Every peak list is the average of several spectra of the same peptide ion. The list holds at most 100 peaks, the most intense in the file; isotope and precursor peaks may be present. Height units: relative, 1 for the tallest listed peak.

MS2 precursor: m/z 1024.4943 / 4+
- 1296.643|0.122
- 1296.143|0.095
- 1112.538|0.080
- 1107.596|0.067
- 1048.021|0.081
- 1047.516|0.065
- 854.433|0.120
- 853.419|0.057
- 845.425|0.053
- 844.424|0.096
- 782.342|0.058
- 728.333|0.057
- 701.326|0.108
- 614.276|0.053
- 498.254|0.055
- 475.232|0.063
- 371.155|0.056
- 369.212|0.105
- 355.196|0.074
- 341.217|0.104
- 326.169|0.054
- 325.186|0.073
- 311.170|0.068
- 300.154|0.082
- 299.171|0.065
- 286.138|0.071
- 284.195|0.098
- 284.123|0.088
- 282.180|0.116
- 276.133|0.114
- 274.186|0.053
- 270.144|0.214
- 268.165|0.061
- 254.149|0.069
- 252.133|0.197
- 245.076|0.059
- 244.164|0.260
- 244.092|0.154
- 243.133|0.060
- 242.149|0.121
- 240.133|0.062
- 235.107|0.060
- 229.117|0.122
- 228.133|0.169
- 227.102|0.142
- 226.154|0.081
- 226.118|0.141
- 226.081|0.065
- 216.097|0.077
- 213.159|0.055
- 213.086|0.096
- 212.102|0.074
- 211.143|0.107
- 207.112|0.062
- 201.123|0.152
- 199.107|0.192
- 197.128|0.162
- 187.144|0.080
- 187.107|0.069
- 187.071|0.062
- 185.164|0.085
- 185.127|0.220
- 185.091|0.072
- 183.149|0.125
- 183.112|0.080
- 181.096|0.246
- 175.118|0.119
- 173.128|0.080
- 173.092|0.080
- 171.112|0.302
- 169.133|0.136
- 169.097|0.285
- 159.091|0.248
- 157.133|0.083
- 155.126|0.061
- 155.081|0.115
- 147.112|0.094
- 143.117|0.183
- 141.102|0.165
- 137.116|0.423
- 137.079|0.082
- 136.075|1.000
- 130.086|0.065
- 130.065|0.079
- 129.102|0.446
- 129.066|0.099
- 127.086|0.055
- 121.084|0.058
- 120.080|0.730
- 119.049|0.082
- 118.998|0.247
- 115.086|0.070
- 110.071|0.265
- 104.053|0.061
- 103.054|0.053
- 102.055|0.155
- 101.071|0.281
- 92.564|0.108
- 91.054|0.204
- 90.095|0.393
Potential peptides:
1. LGGN[Deamidated]GDVWLNANEYPTAVEFQLTQQTLNRYPECQPK: highly likely
Mods: deamidation on N4
Share of listed intensity explained: 42%
Bonds covered: 10 of 35
Source protein: Histidinol-phosphate aminotransferase (hisC, P06986)
Organism: Escherichia coli
Identified fragments: y1 = 147.112, y2 = 244.164, y4 = 475.232, y6 = 701.326, y14(2+) = 853.419, y17(2+) = 1047.516, y22(2+) = 1296.143, b2 = 171.112, b3 = 228.133, b7 = 614.276, y1-18 = 129.102, y1-17 = 130.086, y2-18 = 226.154, y3-17 = 355.196, b8-18 = 782.342, a2 = 143.117, internal-PTA-18 = 252.133, internal-PTA = 270.144, internal-LNA = 299.171, internal-AVE = 300.154, internal-PTAV = 369.212, internal-PTAVE = 498.254, imm(Q) = 101.071, imm(E) = 102.055, imm(F) = 120.080, imm(Y) = 136.075, imm(W) = 159.091, imm(F) iso1 = 121.084, imm(Y) iso1 = 137.079, y17(2+) iso1 = 1048.021, y22(2+) iso1 = 1296.643

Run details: Organism(s): Escherichia coli. For these spectra the fragmentation method was HCD.